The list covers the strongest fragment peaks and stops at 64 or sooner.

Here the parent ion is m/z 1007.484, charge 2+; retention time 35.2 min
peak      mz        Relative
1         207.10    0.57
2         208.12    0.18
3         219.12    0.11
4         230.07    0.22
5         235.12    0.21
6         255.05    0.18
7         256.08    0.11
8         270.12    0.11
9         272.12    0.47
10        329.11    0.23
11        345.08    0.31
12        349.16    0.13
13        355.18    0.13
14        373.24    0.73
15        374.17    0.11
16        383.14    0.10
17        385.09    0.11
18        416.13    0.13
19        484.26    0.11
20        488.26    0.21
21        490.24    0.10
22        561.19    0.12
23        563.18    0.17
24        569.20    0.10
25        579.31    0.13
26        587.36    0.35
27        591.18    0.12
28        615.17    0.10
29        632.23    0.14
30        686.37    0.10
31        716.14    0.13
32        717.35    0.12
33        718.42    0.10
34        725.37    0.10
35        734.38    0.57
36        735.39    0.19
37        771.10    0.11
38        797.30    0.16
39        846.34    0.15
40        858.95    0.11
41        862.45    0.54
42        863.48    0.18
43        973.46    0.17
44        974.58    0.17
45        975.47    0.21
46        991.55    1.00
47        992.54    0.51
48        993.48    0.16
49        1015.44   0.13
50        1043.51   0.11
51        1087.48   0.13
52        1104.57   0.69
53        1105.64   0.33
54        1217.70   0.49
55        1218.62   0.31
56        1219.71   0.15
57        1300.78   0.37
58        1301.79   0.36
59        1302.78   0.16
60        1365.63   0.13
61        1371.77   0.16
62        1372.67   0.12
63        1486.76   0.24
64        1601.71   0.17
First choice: SFNDDAM(ox)LIEKFVDTPR
Certainty: very strong
Modifications: oxidation on M7
Molecular formula: C88H136N22O30S
Monoisotopic mass: 2012.9513 Da
Share of listed intensity explained: 56%
Bonds covered: 12 of 16
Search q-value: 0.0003
Protein: Methylcrotonoyl-CoA carboxylase subunit alpha, mitochondrial (MCCC1, Q96RQ3)
Protein positions: 238-254
Protein's organism: Homo sapiens
Stretches of unproven order: S1-F2, A6-M7, P16-R17
Assigned peaks: 207.10: a2, 235.12: b2, 272.12: y2, 349.16: b3, 355.18: y3-18, 373.24: y3, 374.17: y3 13C, 488.26: y4, 561.19: b5-18, 579.31: b5, 587.36: y5, 632.23: b6-18, 734.38: y6, 735.39: y6 13C, 797.30: b7, 862.45: y7, 863.48: y7 13C, 991.55: y8, 992.54: y8 13C, 1104.57: y9, 1105.64: y9 13C, 1217.70: y10, 1218.62: y10 13C

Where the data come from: Biological source: Homo sapiens. Streptavidin-agarose affinity purification of biotinylated proteins from one 15 cm dish; on-bead tryptic digestion; LC-MS/MS on LTQ Orbitrap with 45 or 60 min gradients; MaxQuant analysis. Conditions of this sample: strain: HEK293A; material: cells; genotype: co-transfected NTD-RRP1B and CTD-PP1g split TurboID; treatment: biotin labeling; time: 4 h biotin labeling; extract: streptavidin affinity purification, on-bead digestion. enzyme=trypsin. Tandem mass spectra were obtained on LTQ Orbitrap by means of HCD fragmentation. Fragments were measured at unit resolution, so match them within 0.5 m/z.